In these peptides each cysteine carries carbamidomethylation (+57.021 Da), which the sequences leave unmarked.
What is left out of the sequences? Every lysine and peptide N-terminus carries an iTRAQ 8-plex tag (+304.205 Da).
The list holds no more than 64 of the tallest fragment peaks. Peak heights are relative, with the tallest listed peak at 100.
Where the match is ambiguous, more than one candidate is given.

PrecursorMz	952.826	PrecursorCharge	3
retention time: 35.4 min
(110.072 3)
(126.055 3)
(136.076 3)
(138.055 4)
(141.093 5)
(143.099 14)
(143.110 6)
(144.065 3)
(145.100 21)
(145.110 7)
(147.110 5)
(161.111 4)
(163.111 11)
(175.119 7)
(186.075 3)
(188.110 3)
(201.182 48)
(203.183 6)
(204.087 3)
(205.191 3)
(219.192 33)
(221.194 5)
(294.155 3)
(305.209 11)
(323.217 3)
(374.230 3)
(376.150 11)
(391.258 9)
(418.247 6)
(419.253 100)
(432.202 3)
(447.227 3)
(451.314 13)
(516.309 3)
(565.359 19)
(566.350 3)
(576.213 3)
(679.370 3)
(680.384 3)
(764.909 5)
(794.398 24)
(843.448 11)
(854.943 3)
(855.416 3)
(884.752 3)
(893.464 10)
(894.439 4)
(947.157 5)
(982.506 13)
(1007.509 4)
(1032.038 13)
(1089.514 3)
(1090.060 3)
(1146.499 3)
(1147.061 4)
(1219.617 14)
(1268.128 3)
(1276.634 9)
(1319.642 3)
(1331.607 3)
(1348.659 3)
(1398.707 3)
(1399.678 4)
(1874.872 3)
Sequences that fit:
#1 NPYDVPSAPGRPEITDYDNK, very high
Bonds covered: 11 of 19
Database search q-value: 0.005
Measured neutral mass: 2855.456 Da
Fragment matches: b1 = 419.253, b4 = 794.398, y2 = 565.359, y19^2 = 1219.617, y1 = 451.314, y16^2 = 1032.038, y15^2 = 982.506, intact tag = 305.209, y4 = 843.448, int. PYD = 376.150, b5 = 893.464, a1 = 391.258, parent-NH3^3 = 947.157, b16^2 = 1007.509, b2 = 516.309, imm(Y) = 136.076, y9 = 1398.707, y12^2 = 854.943, y3 = 680.384, b3 = 679.370

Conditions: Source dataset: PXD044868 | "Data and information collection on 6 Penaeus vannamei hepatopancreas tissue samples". The sample under study is from Penaeus vannamei. Digestion enzyme: trypsin. Tandem mass spectra were obtained on Q Exactive HF.